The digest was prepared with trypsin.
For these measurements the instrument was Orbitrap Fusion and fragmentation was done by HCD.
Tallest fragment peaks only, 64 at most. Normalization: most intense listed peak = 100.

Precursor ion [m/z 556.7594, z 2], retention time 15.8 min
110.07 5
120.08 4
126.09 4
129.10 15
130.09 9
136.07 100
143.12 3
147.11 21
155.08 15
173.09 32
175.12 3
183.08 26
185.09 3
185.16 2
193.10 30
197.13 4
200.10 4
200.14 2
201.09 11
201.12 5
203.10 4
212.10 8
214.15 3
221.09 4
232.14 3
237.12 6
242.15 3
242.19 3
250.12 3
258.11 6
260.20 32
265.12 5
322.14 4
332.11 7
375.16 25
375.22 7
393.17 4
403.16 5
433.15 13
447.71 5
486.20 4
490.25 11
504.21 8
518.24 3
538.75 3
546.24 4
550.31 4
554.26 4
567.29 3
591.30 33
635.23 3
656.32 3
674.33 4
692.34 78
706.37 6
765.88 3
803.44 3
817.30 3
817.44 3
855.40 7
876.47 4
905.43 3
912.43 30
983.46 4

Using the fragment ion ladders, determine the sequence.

For precursor m/z 556.7594 and charge 2+: neutral mass 1111.504 Da.

y series, C-terminal end first, starting from the mass of water plus a proton (19.018):
y1 147.11: +128.09 = K
y2 260.20: +113.09 = L/I
y3 375.22: +115.02 = D
y4 490.25: +115.03 = D
y5 591.30: +101.05 = T
y6 692.34: +101.04 = T
y7 855.40: +163.06 = Y
y8 912.43: +57.03 = G
y9 983.46: +71.03 = A
End of the y ladder to MH+: 129.05 = E

b series, read from the N-terminus, starting from a proton (1.007):
b2 201.09: +200.08 = tentatively A + E, order unknown
b3 258.11: +57.02 = G

The assignment is EAGYTTDDIK, and calculation gives its mass as 1111.503 Da. These steps cannot tell L from I.

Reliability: firm
Fragment assignments: 129.10 -> y1-H2O; 130.09 -> y1-NH3; 136.07 -> immonium Y; 147.11 -> y1; 173.09 -> a2; 183.08 -> b2-H2O; 185.09 -> int TT-H2O; 193.10 -> int GY-CO; 201.09 -> b2; 203.10 -> int TT; 221.09 -> int GY; 237.12 -> int YT-CO; 242.19 -> y2-H2O; 258.11 -> b3; 260.20 -> y2; 265.12 -> int YT; 322.14 -> int GYT; 332.11 -> int TDD; 375.22 -> y3; 393.17 -> int AGYT; 403.16 -> b4-H2O; 433.15 -> int TTDD; 447.71 -> y8-H2O++; 490.25 -> y4; 504.21 -> b5-H2O; 591.30 -> y5; 674.33 -> y6-H2O; 692.34 -> y6; 855.40 -> y7; 912.43 -> y8; 983.46 -> y9